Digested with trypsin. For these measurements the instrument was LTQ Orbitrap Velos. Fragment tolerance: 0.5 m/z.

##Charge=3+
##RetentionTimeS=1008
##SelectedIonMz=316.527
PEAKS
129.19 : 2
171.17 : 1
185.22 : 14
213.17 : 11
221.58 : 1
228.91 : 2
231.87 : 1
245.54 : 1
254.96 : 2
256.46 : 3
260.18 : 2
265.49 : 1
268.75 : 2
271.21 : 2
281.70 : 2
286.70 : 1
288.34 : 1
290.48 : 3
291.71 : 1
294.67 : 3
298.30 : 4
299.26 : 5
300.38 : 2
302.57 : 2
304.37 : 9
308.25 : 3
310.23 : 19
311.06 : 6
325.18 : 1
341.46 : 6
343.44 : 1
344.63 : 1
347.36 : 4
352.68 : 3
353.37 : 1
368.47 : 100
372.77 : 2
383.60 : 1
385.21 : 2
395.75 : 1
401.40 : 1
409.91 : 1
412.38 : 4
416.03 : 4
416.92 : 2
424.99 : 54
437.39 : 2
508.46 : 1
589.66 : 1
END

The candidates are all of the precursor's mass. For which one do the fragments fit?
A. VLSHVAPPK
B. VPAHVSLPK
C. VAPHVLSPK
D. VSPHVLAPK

A, sequence VLSHVAPPK. For the b and y ions, the match counts are 14 for A, 3 for B, 4 for C and 4 for D.

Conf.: 0.99
Peak annotations: a2 (185.22); b2 (213.17); y5 2+ (256.46); b5 2+ (268.75); b6 2+ (304.37); y3 (341.46); y7 2+ (368.47); y4 (412.38); y8 2+ (424.99)